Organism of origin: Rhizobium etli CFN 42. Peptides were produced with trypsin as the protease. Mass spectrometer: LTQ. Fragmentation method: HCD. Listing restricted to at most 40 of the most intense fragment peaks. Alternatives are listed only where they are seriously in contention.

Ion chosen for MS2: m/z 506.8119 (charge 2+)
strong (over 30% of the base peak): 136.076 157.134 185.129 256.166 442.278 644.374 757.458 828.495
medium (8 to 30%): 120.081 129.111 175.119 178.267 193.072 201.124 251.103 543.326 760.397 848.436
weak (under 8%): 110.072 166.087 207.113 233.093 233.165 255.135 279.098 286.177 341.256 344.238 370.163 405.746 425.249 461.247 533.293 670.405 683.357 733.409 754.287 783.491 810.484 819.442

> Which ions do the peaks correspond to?
157.13 → a2
175.12 → y1
185.13 → b2
256.17 → b3
286.18 → int. ALT
405.75 → y8-H2O^2
425.25 → y4-NH3
442.28 → y4
543.33 → y5
644.37 → y6
757.46 → y7
810.48 → y8-H2O
828.50 → y8

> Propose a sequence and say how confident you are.
AIALTTPVAR (99%)